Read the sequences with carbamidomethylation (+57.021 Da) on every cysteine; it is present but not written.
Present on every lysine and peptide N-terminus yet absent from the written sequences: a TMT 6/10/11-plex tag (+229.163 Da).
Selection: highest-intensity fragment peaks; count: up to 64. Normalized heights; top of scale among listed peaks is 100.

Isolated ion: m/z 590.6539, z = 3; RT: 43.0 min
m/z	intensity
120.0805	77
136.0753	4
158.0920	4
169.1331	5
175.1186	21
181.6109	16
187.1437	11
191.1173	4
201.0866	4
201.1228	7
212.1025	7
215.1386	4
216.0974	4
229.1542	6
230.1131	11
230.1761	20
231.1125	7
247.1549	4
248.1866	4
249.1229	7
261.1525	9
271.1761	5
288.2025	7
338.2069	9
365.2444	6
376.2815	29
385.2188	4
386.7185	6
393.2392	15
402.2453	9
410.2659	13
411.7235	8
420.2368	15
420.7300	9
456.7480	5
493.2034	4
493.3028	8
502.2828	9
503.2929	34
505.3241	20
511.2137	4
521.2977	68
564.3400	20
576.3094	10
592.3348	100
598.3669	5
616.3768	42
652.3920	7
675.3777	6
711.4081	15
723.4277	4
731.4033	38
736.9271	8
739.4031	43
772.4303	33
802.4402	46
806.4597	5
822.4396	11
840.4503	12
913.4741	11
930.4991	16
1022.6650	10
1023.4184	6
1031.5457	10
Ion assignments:
* 175.12 = y1
* 288.20 = y2
* 402.25 = y3
* 503.29 = y4
* 616.38 = y5
* 731.40 = y6
* 802.44 = y7
* 930.50 = y8
* 1031.55 = y9
* 739.40 = b4
* 840.45 = b5
* 158.09 = y1-NH3
* 271.18 = y2-NH3
* 385.22 = y3-NH3
* 598.37 = y5-H2O
* 913.47 = y8-NH3
* 456.75 = y8-H2O²⁺
* 822.44 = b5-H2O
* 187.14 = int. LT-CO
* 212.10 = int. TQ-H2O
* 215.14 = int. LT
* 216.10 = int. TN
* 230.11 = int. TQ
* 231.11 = int. FT-H2O
* 249.12 = int. FT
* 120.08 = imm. F
* 136.08 = imm. Y
Putative peptide: YQAFTQADLTNLR
How sure: very strong
Not ruled out: nothing close
Theoretical neutral mass: 1768.9311 Da | Backbone bonds with an ion: 9 of 12 | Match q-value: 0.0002 | Species: Escherichia coli

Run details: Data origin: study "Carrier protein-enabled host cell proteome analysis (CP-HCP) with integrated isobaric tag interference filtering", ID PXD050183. Species: Escherichia coli. Recorded for this sample: strain: DH5-alpha; material: cell lysate digest; medium: LB broth. The peptides result from digestion with trypsin. Acquisition: HCD on Orbitrap Fusion.